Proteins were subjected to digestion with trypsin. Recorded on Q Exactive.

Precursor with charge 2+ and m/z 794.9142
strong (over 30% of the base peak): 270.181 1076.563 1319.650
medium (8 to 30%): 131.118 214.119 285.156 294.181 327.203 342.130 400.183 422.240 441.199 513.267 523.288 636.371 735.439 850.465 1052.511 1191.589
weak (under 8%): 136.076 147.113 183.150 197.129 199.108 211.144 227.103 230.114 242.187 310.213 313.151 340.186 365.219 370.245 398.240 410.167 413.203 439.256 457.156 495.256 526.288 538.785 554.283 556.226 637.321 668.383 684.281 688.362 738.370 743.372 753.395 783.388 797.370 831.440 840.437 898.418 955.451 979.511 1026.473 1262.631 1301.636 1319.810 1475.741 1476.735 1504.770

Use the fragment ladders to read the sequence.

Precursor record: m/z 794.9142 | charge 2+ | neutral mass 1587.814 Da.

y-ion ladder, read starting at the C-terminus, from H2O plus a proton (19.018):
y1 147.113: +128.095 = K
y2 294.181: +147.068 = F
y3 365.219: +71.038 = A
y4 422.240: +57.021 = G
y5 523.288: +101.048 = T
y6 636.371: +113.083 = L/I
y7 735.439: +99.068 = V
y8 850.465: +115.026 = D
y9 979.511: +129.046 = E
y10 1076.563: +97.052 = P
y11 1191.589: +115.026 = D
y12 1262.631: +71.042 = A
y13 1319.650: +57.019 = G
y ion 1475.741: +156.091 = a gap that may be R, or G + V (this step gives no order)
Gap between the last y ion and the whole peptide (MH+): 113.08 = L/I

b ladder as read from the N-terminus, with a proton (1.007) as the base:
b2 270.181: +269.174 = a gap that may be L/I + R (this step gives no order)
b3 327.203: +57.022 = G
b4 398.240: +71.037 = A
b5 513.267: +115.027 = D

These steps get as far as L<156.091>GADPEDVLTGAFK, leaving the gaps open. L stands for leucine or isoleucine, which have the same mass.

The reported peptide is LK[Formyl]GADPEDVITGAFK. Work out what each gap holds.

The gap of 156.091 is K[Formyl], calculated 156.090.
Whole peptide: calculated 1587.814 Da, measured 1587.814.

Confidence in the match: 90%
Peak annotations: y1 = 147.113; y2 = 294.181; y3 = 365.219; y4 = 422.240; y5 = 523.288; y6 = 636.371; y7 = 735.439; y8 = 850.465; y9 = 979.511; y10 = 1076.563; y10++ = 538.785; y11 = 1191.589; y12 = 1262.631; y13 = 1319.650; y14 = 1475.741; y14++ = 738.370; b2 = 270.181; b3 = 327.203; b4 = 398.240; b5 = 513.267; y13-H2O = 1301.636; b5-H2O = 495.256; a2 = 242.187; a4 = 370.245; internal PE-CO = 199.108; internal K[Formyl]G = 214.119; internal PE = 227.103; internal TGA = 230.114; internal K[Formyl]GA = 285.156; internal DPE = 342.130; internal K[Formyl]GAD = 400.183; internal PEDV = 441.199; internal DPED = 457.156; internal PEDVI = 554.283; y14 iso1 = 1476.735